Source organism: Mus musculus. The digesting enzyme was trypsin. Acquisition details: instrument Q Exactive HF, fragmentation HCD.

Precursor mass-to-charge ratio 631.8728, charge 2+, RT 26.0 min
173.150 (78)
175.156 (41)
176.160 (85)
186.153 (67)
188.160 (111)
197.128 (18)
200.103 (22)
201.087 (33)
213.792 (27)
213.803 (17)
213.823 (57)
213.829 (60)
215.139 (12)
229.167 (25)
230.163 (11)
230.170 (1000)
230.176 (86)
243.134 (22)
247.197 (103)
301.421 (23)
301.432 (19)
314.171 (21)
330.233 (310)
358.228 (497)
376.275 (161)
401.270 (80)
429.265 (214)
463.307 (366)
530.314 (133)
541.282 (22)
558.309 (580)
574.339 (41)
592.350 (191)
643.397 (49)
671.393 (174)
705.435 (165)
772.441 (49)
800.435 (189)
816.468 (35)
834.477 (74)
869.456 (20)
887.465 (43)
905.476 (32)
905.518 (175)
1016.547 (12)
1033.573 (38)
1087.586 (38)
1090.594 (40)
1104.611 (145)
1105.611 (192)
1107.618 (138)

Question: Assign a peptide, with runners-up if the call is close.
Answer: [TMT6plex]-QAEIESK[TMT6plex]
How sure: secure, 99%

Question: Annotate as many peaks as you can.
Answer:
internal AE 201.087
internal EI-CO 215.139
whole tag 230.170
internal EI 243.134
internal AEI 314.171
a(1) 330.233
b(1) 358.228
y(1) 376.275
a(2) 401.270
b(2) 429.265
y(2) 463.307
a(3) 530.314
b(3)-NH3 541.282
b(3) 558.309
y(3)-H2O 574.339
y(3) 592.350
a(4) 643.397
b(4) 671.393
y(4) 705.435
a(5) 772.441
b(5) 800.435
y(5)-H2O 816.468
y(5) 834.477
b(6)-H2O 869.456
b(6) 887.465
y(6) 905.518

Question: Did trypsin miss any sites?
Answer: Zero missed sites.